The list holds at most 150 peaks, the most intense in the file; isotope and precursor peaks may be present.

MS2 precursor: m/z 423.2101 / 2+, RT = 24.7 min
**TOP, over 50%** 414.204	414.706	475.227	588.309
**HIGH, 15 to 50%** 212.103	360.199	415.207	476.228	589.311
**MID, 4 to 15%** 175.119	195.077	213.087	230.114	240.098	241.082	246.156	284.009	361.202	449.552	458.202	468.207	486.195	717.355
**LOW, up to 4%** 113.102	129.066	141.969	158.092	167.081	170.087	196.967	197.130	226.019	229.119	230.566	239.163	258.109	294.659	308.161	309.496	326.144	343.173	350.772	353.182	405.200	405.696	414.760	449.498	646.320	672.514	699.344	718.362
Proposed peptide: QEIDNAR (confidence 99%)
Mods: none
Calculated mass: 844.4039 Da
Error: +2.1 ppm
Matched intensity: 83%
Species: Homo sapiens
Observed mass: 844.406 Da
Matched peaks: y1 = 175.119, y2 = 246.156, y3 = 360.199, y4 = 475.227, y5 = 588.309, y5²⁺ = 294.659, y6 = 717.355, b2 = 258.109, y1-NH3 = 158.092, y3-NH3 = 343.173, y4-NH3 = 458.202, y6-H2O = 699.344, b2-H2O = 240.098, b2-NH3 = 241.082, b3-H2O = 353.182, b4-H2O = 468.207, a2 = 230.114, parent-H2O²⁺ = 414.204, internal ID = 229.119, y3 isotope = 361.202, parent-H2O²⁺ isotope = 414.706, parent-H2O²⁺ 2nd isotope = 415.207, y4 isotope = 476.228, y5 isotope = 589.311, y6 isotope = 718.362

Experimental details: Sample: Homo sapiens. Enzyme: trypsin. Fragment ions were generated by HCD.